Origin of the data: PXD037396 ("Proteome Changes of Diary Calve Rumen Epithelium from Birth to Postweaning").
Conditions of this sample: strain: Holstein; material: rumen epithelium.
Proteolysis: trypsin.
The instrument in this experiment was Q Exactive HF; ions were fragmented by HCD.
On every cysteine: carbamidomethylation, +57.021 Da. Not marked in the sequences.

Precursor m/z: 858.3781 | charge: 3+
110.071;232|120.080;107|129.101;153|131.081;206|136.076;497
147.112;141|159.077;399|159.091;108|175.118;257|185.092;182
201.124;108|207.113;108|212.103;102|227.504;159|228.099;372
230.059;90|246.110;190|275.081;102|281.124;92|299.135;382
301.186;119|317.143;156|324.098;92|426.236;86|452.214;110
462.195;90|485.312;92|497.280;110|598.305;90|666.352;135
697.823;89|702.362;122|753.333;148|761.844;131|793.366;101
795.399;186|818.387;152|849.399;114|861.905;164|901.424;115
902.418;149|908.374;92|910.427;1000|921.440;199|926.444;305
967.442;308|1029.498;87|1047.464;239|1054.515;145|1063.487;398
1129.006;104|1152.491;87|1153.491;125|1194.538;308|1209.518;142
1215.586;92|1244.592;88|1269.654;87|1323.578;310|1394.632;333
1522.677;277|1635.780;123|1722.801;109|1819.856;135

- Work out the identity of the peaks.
  175.118 → y_1 +R
666.352 → y_5
795.399 → y_6 +E
926.444 → y_7 +M
1063.487 → y_8 +H
1194.538 → y_9 +M
1323.578 → y_10 +E
1394.632 → y_11 +A
697.823 → y_11^2
1522.677 → y_12 +Q
761.844 → y_12^2
1635.780 → y_13 +L
818.387 → y_13^2
1722.801 → y_14 +S
861.905 → y_14^2
1819.856 → y_15 +P
910.427 → y_15^2
967.442 → y_16^2 +N
1047.464 → y_17^2 +C
1129.006 → y_18^2 +Y
159.077 → b_2 +SA
246.110 → b_3 +S
317.143 → b_4 +A
753.333 → y_12-NH3^2
901.424 → y_15-H2O^2
228.099 → b_3-H2O
299.135 → b_4-H2O
462.195 → b_5-H2O
131.081 → a_2
185.092 → int PS
201.124 → int SL
212.103 → int NP
275.081 → int CN
426.236 → int PSLQ
110.071 → immonium H
136.076 → immonium Y

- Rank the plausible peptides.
  SASAYCNPSLQAEMHMEQSLYR
Confidence: almost certain
Next best: -

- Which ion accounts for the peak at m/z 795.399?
  The m/z 795.399 peak is y_6, meaning the last 6 residues (EQSLYR), charge 1+.

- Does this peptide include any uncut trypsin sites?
  The peptide contains none.

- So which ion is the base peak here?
  The ion at m/z 910.427 is y_15^2, corresponding to the last 15 residues (PSLQAEMHMEQSLYR), charge 2+.